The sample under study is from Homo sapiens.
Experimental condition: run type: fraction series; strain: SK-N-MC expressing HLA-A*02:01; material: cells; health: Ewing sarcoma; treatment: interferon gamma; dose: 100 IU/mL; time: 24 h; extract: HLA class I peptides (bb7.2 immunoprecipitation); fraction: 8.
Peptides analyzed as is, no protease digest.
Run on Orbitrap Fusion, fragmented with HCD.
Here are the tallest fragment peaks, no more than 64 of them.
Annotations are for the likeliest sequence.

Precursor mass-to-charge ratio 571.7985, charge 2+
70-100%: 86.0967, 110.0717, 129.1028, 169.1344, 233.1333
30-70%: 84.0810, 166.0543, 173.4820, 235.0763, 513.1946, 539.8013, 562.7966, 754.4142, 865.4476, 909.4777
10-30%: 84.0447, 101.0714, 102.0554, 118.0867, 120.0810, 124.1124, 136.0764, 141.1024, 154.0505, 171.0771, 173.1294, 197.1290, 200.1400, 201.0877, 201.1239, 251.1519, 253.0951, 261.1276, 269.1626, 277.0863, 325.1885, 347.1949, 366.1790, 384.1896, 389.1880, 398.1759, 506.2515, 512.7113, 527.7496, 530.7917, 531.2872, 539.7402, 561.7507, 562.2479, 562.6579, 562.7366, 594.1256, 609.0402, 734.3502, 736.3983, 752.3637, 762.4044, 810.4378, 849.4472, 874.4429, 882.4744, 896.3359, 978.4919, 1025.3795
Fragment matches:
| m/z | ion |
|---|---|
| 269.1626 | y2+ +HL |
| 384.1896 | y3+ +D |
| 754.4142 | y6+ +EKI |
| 882.4744 | y7+ +Q |
| 261.1276 | b2+ +M[Oxidation]L |
| 389.1880 | b3+ +Q |
| 874.4429 | b7+ |
| 506.2515 | b8++ +H |
| 251.1519 | y2-H2O+ |
| 366.1790 | y3-H2O+ |
| 736.3983 | y6-H2O+ |
| 865.4476 | y7-NH3+ |
| 197.1290 | b2-CH4SO+ |
| 325.1885 | b3-CH4SO+ |
| 810.4378 | b7-CH4SO+ |
| 233.1333 | a2+ |
| 539.8013 | prec-CH4SO++ |
| 562.7966 | prec-H2O++ |
| 84.0447 | E-H2O immonium |
| 84.0810 | K-NH3 immonium |
| 86.0967 | L/I immonium |
| 101.0714 | Q immonium |
| 102.0554 | E immonium |
| 110.0717 | H immonium |
Peptide call: M[Oxidation]LQEKIDHL
Conf.: 99%
Modified residues: oxidation on M1; Mass error: +2.0 ppm; Matched intensity: 49%; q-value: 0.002; Protein match: Alpha-mannosidase 2 (MAN2A1, Q16706); Protein's organism: Homo sapiens; Observed mass: 1141.582 Da